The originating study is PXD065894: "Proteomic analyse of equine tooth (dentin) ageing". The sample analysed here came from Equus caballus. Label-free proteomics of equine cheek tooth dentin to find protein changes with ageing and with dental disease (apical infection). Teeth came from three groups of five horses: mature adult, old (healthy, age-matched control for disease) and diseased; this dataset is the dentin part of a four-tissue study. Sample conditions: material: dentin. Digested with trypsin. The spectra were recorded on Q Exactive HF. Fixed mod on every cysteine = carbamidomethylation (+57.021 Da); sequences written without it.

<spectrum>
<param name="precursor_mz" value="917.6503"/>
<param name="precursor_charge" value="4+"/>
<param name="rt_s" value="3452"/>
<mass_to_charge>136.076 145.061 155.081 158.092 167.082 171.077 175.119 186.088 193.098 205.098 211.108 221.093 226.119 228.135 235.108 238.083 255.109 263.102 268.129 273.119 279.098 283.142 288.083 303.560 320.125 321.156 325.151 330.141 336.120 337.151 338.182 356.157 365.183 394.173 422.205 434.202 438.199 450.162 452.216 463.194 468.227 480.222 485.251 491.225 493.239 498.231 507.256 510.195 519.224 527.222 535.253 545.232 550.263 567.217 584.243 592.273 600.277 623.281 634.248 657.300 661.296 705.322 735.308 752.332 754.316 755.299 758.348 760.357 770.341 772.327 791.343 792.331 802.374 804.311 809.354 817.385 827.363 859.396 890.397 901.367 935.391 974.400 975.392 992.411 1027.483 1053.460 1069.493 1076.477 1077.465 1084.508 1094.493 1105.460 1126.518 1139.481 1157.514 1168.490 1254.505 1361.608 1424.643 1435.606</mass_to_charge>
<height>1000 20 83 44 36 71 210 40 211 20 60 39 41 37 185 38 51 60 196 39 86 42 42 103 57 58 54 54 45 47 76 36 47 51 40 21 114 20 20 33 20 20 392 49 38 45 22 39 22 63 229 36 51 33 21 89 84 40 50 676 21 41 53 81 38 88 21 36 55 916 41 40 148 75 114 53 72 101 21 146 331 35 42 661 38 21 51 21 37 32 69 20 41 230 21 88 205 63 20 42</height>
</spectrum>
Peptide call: GSQGSQGPAGPP(+15.99)GPP(+15.99)GPP(+15.99)GPP(+15.99)GPSGGGYDFGYDGDFYR (prob. 0.65)
Precursor neutral mass: 3666.572 Da
Fragment matches: [(175.119, "y1"), (338.182, "y2"), (485.251, "y3"), (600.277, "y4"), (657.300, "y5"), (772.327, "y6"), (935.391, "y7"), (992.411, "y8"), (1139.481, "y9"), (1254.505, "y10"), (1105.460, "y21++"), (145.061, "b2"), (273.119, "b3"), (330.141, "b4"), (545.232, "b6"), (770.341, "b9"), (827.363, "b10"), (1094.493, "b13"), (1361.608, "b16"), (158.092, "y1-NH3"), (321.156, "y2-NH3"), (468.227, "y3-NH3"), (754.316, "y6-H2O"), (755.299, "y6-NH3"), (974.400, "y8-H2O"), (975.392, "y8-NH3"), (255.109, "b3-H2O"), (527.222, "b6-H2O"), (584.243, "b7-H2O"), (752.332, "b9-H2O"), (809.354, "b10-H2O"), (1076.477, "b13-H2O"), (1077.465, "b13-NH3"), (155.081, "GP internal"), (171.077, "P(+15.99)G internal"), (186.088, "QG internal"), (193.098, "GY-CO internal"), (205.098, "FG internal"), (211.108, "PP(+15.99) internal"), (221.093, "GY internal"), (226.119, "GPA internal"), (235.108, "DF-CO internal"), (263.102, "DF internal"), (268.129, "GPP(+15.99) internal"), (279.098, "YD internal"), (283.142, "QGP internal"), (288.083, "DGD internal"), (320.125, "DFG internal"), (325.151, "GPP(+15.99)G internal"), (336.120, "GYD internal"), (356.157, "PSGGG internal"), (365.183, "PP(+15.99)GP internal"), (438.199, "P(+15.99)GPP(+15.99)G internal"), (452.216, "PP(+15.99)GPS internal"), (493.239, "PAGPP(+15.99)G internal"), (519.224, "PSGGGY internal"), (535.253, "PP(+15.99)GPP(+15.99)G internal"), (136.076, "immonium Y")]